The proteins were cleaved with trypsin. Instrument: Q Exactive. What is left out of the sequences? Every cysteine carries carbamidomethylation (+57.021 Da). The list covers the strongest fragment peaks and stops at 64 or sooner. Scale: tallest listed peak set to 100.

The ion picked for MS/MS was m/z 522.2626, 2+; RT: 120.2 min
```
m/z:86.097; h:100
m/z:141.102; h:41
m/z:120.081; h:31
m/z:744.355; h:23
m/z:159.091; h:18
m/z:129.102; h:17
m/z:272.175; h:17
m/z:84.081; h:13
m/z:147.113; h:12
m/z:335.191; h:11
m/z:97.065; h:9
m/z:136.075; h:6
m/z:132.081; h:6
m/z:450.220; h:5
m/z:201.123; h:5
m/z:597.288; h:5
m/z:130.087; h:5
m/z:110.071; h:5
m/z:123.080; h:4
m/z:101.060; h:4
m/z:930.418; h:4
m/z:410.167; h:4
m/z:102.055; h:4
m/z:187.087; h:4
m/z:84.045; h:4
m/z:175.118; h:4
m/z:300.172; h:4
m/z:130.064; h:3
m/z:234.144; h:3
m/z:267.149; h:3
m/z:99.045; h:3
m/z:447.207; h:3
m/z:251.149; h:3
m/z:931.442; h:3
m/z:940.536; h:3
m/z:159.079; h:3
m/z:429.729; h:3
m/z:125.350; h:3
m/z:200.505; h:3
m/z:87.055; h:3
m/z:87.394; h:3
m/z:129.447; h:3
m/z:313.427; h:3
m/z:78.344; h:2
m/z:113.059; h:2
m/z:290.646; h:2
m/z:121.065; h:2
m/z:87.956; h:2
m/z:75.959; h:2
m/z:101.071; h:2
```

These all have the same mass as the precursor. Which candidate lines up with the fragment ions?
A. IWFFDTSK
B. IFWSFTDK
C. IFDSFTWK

Answer: A (IWFFDTSK). Matched b and y fragment ions: 7 for A, 3 for B and 2 for C.

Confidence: 99%
Peak identities: 84.081 is imm K-NH3, 86.097 is imm L/I, 120.081 is imm F, 129.102 is y1-H2O, 130.087 is y1-NH3, 147.113 is y1, 159.091 is imm W, 234.144 is y2, 272.175 is a2, 300.172 is b2, 335.191 is y3, 410.167 is internal-FFD, 450.220 is y4, 597.288 is y5, 744.355 is y6